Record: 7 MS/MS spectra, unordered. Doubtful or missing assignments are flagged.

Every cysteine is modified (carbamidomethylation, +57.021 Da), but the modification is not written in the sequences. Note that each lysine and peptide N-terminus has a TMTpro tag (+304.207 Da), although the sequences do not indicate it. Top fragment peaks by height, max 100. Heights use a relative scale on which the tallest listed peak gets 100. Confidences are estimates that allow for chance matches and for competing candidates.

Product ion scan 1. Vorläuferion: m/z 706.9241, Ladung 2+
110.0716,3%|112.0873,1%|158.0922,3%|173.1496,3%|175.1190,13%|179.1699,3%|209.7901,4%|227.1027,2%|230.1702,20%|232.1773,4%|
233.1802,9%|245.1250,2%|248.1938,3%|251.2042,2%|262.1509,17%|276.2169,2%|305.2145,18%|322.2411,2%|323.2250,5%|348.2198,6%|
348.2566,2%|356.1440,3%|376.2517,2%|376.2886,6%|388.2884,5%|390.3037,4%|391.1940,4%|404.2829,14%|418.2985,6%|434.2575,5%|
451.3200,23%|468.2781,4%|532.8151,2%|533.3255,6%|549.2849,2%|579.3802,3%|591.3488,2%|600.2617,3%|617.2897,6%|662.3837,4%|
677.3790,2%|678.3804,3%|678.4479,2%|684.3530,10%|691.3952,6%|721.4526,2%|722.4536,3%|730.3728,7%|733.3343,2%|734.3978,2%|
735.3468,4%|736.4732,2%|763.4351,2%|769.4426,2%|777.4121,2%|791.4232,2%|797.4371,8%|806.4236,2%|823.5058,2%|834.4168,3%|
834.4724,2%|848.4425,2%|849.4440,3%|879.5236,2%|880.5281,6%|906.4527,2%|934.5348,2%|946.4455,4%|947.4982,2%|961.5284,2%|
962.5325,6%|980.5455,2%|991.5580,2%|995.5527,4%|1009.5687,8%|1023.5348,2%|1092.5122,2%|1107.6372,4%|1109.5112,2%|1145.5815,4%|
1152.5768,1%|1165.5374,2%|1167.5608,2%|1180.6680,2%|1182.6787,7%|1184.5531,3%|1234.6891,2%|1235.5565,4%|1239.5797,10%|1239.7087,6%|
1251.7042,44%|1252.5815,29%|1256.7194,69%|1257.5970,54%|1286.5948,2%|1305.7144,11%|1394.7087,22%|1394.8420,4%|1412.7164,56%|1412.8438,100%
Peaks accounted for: none
Hits: unidentified

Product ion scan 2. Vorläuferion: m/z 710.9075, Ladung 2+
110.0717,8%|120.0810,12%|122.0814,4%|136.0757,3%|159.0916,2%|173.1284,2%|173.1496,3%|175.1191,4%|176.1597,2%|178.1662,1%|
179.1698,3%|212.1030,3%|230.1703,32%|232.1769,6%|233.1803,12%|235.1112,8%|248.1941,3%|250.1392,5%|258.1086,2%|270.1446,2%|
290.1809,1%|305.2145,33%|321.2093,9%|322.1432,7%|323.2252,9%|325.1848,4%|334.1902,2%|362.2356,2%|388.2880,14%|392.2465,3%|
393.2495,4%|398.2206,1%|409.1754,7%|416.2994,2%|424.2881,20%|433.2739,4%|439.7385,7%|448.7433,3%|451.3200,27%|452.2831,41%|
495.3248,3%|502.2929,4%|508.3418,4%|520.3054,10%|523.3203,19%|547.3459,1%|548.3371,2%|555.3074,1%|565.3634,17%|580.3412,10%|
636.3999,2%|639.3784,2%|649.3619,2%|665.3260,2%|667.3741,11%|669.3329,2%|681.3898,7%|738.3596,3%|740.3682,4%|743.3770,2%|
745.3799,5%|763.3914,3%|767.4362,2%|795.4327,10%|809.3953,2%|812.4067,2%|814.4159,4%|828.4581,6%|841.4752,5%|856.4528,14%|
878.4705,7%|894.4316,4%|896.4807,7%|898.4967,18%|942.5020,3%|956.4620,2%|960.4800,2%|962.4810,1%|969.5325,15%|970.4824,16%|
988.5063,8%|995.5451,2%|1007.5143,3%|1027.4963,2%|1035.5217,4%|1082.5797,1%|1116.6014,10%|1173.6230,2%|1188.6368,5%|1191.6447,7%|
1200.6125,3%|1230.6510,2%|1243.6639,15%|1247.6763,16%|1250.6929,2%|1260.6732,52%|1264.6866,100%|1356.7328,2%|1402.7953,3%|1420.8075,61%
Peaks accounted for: {"y1 +K": 451.3200, "y2 +N": 565.3634, "y4 +EF": 841.4752, "y5 +G": 898.4967, "y6 +A": 969.5325, "b1 +F": 452.2831, "b2 +A": 523.3203, "b3 +G": 580.3412, "b5 +EF": 856.4528, "y2-H2O": 547.3459, "y2-NH3": 548.3371, "a1": 424.2881, "a2": 495.3248, "a5": 828.4581, "prec": 1420.8075, "internal AGE": 258.1086, "F immonium": 120.0810, "intact tag": 305.2145}
Hits: {"FAGEFNK": "80%"}

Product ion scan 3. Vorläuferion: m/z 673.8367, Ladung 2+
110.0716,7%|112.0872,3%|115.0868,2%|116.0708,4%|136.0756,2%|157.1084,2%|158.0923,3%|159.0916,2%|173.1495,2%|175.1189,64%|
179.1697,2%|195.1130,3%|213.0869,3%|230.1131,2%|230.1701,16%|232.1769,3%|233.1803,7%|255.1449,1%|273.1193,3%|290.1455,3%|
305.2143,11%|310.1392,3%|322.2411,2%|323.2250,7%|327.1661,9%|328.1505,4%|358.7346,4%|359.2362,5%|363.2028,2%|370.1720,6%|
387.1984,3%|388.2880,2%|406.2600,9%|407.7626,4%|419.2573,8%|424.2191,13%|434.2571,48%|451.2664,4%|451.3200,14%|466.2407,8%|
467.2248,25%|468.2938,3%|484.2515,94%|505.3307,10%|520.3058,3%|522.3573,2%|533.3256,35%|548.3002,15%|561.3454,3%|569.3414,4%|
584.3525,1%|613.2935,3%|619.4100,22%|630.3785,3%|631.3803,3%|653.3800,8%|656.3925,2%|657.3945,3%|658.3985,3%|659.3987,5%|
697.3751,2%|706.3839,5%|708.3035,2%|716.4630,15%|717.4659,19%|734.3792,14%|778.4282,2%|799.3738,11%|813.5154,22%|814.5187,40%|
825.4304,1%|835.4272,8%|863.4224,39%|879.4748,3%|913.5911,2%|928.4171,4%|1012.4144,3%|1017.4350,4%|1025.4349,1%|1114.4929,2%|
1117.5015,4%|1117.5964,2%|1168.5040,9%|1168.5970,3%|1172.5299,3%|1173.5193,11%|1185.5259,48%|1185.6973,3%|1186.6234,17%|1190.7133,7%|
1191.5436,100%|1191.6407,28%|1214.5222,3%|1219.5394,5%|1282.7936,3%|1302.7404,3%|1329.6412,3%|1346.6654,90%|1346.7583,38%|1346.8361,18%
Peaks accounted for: {"y1 +R": 175.1189, "y2 +D": 290.1455, "y3 +P": 387.1984, "y4 +P": 484.2515, "y5 +E": 613.2935, "y6 +W": 799.3738, "y7 +E": 928.4171, "b1 +N": 419.2573, "b2 +E": 548.3002, "b3 +W": 734.3792, "b4 +E": 863.4224, "y1-H2O": 157.1084, "y1-NH3": 158.0923, "y2-NH3": 273.1193, "y3-NH3": 370.1720, "y4-H2O": 466.2407, "y4-NH3": 467.2248, "a2": 520.3058, "a3": 706.3839, "a4": 835.4272, "prec": 1346.6654, "internal PPD": 310.1392, "R-NH3 immonium": 112.0872, "W immonium": 159.0916, "intact tag": 305.2143}
Hits: {"NEWEPPDR": "95%"}
Modifications: only the fixed ones | Bonds covered: 7 of 7 | Protein: Sorbin and SH3 domain-containing protein 2 isoform X1 (SORBS2, A0A9F5MUI1) | Organism: Python bivittatus | Residues whose order the peaks leave open: none

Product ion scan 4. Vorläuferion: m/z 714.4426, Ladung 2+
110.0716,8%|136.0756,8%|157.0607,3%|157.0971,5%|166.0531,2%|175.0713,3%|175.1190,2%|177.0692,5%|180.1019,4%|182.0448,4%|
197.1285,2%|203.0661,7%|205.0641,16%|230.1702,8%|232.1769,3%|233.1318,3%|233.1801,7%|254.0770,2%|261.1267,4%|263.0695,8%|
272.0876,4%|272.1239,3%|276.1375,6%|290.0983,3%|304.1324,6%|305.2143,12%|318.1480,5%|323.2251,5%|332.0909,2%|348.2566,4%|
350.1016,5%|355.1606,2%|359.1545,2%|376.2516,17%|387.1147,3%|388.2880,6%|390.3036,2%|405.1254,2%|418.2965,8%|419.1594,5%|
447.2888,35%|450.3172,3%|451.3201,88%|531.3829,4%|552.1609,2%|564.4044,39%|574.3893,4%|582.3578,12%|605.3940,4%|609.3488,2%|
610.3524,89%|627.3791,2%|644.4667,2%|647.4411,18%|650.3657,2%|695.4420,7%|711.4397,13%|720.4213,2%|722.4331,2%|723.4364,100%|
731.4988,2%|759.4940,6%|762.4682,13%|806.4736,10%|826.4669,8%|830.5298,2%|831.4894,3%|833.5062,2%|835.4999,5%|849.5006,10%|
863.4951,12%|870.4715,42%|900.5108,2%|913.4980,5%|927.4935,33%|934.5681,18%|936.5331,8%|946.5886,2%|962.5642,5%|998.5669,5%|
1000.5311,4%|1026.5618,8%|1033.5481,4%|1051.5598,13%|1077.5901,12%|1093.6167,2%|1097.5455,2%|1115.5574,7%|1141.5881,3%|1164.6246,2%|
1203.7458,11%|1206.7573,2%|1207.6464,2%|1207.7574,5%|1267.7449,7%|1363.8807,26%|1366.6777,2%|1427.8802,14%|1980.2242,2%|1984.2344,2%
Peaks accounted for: {"y1 +K": 451.3201, "b1 +L": 418.2965, "b2 +L": 531.3829, "b3 +L": 644.4667, "b4 +D": 759.4940, "b5 +A": 830.5298, "y3-CH4SO": 605.3940, "y4-CH4SO": 720.4213, "y5-CH4SO": 833.5062, "y6-CH4SO": 946.5886, "a1": 390.3036, "a4": 731.4988, "prec": 1427.8802, "intact tag": 305.2143}
Hits: {"LLLDAM[+15.9949]K": "55%", "LLDSLMK": "30%"}

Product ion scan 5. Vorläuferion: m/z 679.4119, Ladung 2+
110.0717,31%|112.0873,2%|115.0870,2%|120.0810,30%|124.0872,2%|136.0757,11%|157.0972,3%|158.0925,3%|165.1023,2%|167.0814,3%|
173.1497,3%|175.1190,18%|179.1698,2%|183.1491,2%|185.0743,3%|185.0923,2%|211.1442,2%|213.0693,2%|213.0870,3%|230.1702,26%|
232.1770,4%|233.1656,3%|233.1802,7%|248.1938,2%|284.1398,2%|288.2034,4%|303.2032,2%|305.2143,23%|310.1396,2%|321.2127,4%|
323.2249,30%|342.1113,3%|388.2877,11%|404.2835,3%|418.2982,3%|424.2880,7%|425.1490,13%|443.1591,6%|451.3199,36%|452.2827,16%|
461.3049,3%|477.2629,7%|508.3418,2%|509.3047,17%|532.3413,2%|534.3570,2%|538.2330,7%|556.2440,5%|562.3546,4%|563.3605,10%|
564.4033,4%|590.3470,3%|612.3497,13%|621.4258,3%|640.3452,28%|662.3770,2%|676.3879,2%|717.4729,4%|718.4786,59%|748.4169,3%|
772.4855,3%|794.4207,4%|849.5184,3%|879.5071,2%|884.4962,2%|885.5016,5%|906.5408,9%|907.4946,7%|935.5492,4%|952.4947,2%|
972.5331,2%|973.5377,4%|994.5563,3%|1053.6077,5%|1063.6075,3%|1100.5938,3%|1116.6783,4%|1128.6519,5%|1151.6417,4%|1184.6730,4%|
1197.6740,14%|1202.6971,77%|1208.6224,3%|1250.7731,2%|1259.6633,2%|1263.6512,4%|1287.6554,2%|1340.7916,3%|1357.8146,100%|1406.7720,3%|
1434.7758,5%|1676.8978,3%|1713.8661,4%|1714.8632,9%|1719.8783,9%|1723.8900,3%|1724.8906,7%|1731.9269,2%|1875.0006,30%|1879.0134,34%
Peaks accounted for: {"y1 +K": 451.3199, "y2 +L": 564.4033, "y3 +G": 621.4258, "y4 +P": 718.4786, "y5 +M": 849.5184, "y6 +G": 906.5408, "b1 +F": 452.2827, "b2 +G": 509.3047, "b3 +M": 640.3452, "b5 +PG": 794.4207, "a1": 424.2880, "a3": 612.3497, "prec": 1357.8146, "F immonium": 120.0810, "intact tag": 305.2143}
Hits: {"FGMPGLK": "95%"}
Modifications: only the fixed ones | Bonds covered: 6 of 6 | Protein: LOW QUALITY PROTEIN: neuroblast differentiation-associated protein AHNAK-like (LOC103063636, A0A9F5N5L0) | Organism: Python bivittatus | Residues whose order the peaks leave open: none

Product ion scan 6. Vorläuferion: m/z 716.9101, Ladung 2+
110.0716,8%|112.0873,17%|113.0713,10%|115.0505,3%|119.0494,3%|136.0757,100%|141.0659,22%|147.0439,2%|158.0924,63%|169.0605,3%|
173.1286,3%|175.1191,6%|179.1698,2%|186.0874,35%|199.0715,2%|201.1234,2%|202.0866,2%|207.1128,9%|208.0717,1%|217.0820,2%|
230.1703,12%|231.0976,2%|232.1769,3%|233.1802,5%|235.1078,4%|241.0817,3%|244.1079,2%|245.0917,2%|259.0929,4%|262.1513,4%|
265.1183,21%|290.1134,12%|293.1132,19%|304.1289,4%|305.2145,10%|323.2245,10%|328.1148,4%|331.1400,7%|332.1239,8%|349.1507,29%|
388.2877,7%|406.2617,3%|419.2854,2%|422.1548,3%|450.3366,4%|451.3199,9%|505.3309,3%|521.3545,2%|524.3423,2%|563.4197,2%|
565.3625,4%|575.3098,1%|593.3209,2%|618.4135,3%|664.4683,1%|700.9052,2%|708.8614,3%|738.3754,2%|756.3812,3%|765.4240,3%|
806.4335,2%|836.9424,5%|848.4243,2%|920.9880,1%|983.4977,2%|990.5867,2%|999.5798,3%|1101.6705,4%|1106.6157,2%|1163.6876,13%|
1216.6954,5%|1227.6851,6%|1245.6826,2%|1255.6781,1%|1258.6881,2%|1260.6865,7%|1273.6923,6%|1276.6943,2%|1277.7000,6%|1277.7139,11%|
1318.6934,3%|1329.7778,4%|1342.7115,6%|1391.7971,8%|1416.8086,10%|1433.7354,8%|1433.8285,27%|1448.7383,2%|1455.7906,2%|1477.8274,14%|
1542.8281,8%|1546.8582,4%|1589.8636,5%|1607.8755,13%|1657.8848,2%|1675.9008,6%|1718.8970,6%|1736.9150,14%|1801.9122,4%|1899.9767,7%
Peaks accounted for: none
Hits: not identified

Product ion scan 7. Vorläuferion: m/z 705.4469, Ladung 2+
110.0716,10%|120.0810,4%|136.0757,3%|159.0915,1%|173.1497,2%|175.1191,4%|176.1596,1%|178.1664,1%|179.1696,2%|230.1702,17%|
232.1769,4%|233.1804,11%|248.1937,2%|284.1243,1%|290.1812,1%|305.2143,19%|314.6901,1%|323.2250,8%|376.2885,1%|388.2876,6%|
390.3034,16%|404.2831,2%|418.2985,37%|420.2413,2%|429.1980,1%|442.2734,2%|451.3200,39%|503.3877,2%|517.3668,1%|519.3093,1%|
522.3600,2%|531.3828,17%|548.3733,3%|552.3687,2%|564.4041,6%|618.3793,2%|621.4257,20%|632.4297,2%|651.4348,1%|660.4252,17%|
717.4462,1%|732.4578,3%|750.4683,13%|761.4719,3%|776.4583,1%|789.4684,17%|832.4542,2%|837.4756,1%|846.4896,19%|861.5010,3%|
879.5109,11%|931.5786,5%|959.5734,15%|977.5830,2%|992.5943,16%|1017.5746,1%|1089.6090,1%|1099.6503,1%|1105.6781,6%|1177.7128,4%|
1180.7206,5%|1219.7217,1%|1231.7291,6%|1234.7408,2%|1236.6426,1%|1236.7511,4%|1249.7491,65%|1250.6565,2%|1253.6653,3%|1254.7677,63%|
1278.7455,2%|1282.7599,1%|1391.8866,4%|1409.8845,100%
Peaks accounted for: {"y1 +K": 451.3200, "y2 +L": 564.4041, "y3 +G": 621.4257, "y4 +E": 750.4683, "y5 +E": 879.5109, "y6 +L": 992.5943, "b1 +L": 418.2985, "b2 +L": 531.3828, "b3 +E": 660.4252, "b4 +E": 789.4684, "b5 +G": 846.4896, "b6 +L": 959.5734, "y4-H2O": 732.4578, "y5-H2O": 861.5010, "a1": 390.3034, "a2": 503.3877, "a3": 632.4297, "a4": 761.4719, "a6": 931.5786, "prec": 1409.8845, "internal LEEG": 429.1980, "intact tag": 305.2143}
Hits: {"LLEEGLK": "80%", "LLEEGIK": "15%"}

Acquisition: The sample is from Python bivittatus. The enzyme used for digestion was trypsin. Note that the instrument was Q Exactive HF-X. These are deconvoluted peaks, so an ion of higher charge, the precursor included, can appear at its 1+ m/z.